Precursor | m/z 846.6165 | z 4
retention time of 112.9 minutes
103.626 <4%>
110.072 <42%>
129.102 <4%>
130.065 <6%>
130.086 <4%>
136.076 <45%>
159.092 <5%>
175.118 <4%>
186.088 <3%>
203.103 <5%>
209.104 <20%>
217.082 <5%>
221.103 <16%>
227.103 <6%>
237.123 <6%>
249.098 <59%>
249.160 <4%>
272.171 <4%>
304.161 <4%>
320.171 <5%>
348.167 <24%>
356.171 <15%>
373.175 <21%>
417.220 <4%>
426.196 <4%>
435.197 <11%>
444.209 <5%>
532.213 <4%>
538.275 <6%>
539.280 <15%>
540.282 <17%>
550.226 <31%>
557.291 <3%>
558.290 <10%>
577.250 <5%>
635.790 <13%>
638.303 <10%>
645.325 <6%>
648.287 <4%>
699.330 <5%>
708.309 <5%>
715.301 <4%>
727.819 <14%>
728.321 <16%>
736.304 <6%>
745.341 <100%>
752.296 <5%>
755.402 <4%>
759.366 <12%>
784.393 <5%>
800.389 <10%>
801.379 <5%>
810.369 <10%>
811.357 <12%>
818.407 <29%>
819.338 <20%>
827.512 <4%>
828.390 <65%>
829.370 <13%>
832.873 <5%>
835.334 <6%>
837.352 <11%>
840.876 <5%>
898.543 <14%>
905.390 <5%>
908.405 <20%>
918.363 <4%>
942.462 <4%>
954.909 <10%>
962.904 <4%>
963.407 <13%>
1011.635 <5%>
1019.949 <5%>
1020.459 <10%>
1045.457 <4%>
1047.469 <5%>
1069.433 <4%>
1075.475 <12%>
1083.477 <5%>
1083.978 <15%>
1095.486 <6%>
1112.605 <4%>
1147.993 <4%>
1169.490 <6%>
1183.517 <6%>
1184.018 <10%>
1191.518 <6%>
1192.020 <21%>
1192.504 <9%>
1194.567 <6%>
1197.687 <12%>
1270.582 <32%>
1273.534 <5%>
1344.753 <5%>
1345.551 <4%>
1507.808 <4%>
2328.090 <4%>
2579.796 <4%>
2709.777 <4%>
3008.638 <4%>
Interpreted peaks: y1+ +R (175.12) | y4+ +GGQ (417.22) | y5+ +C(+57.02) (577.25) | y6+ +A (648.29) | y7+ +P (745.34) | y7++ (373.18) | y8+ +Y (908.41) | y9+ +H (1045.46) | y11+ +PQ (1270.58) | y11++ (635.79) | y14++ +AHW (832.87) | y16++ +DE (954.91) | y19++ +GAL (1075.48) | y21++ +SE (1183.52) | y7-NH3+ (728.32) | b2-H2O+ (249.10) | b3-H2O+ (348.17) | b4-H2O+ (435.20) | b5-H2O+ (550.23) | b6-H2O+ (736.30) | b7-H2O+ (837.35) | int. GQ (186.09) | int. AH (209.10) | int. SE (217.08) | H immonium (110.07) | Y immonium (136.08) | W immonium (159.09) | y21++ isotope (1184.02)
Candidate peptides: {"Q(+0.98)HVSDWTYSEGALDEAHWPQHYPAC(+57.02)GGQR": 0.90}
Molecular formula: C148H203N43O48S; Precursor error: -3.5 ppm; Backbone bonds with an ion: 12 of 28; From protein: Carbonic anhydrase 6 (CA6, P23280); Protein positions: 18-46; Taxon: Homo sapiens; Observed mass: 3382.437 Da; Residues whose order the peaks leave open: Q1-Y8, S9-E10, G11-L13, D14-E15, A16-W18, P19-Q20, G26-Q28

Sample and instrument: This one is from Homo sapiens. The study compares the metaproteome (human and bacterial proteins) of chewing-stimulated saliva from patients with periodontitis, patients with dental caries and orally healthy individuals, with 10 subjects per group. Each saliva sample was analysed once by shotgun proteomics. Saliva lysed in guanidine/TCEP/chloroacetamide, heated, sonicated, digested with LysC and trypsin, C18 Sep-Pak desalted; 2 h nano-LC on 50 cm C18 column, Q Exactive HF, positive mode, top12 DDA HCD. The sample: material: stimulated saliva; extract: LysC and trypsin digest; method: nano-LC C18 reversed phase, Q Exactive HF, top12 DDA HCD. Fragmentation method: HCD.